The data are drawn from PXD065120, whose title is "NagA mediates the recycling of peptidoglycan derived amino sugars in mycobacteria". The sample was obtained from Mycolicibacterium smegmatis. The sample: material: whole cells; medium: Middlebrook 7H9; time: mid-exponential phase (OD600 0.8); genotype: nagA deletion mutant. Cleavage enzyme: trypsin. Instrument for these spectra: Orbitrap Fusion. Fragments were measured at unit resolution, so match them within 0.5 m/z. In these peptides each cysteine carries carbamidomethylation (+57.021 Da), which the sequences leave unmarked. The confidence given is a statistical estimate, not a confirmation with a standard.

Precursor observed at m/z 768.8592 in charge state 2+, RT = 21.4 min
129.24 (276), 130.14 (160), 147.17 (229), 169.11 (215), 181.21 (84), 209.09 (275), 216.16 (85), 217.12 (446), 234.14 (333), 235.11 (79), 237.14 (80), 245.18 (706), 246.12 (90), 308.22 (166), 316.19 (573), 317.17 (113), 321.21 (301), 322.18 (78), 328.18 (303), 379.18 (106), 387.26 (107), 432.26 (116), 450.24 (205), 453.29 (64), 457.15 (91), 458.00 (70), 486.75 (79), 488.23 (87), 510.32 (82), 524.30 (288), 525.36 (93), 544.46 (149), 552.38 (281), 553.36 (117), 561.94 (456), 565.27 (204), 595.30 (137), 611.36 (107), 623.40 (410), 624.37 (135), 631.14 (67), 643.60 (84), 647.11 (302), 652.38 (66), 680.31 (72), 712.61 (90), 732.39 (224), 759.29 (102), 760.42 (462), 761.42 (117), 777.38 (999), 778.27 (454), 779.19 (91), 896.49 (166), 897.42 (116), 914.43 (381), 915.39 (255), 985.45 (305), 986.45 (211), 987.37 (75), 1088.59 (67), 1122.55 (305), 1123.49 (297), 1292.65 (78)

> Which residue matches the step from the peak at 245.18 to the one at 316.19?
The gap amounts to 71.01; the matching residue is alanine (A) at residue mass 71.04.

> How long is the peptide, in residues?
Residue count: 14.

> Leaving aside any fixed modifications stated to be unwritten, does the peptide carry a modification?
Negative.

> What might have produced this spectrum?
LMAVHAHPDDESSK
Conf.: 0.99

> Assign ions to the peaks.
ion	m/z
y1-H2O	129.24
y1	147.17
y2-H2O	216.16
a2	217.12
y2	234.14
b2	245.18
b3	316.19
y3	321.21
a4	387.26
y4-H2O	432.26
y4	450.24
b9 2+	486.75
a5	524.30
b10 2+	544.46
b5	552.38
b5 isotope	553.36
y10 2+	561.94
y5	565.27
a6	595.30
y11 2+	611.36
b6	623.40
b6 isotope	624.37
y12 2+	647.11
b12 2+	652.38
y6	680.31
y13 2+	712.61
y7	777.38
y7 isotope	778.27
y8-H2O	896.49
y8	914.43
y8 isotope	915.39
y9	985.45
y9 isotope	986.45
y10	1122.55
y12	1292.65

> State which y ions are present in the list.
y1, y2, y3, y4, y5, y6, y7, y8, y9, y10, y11, y12 and y13.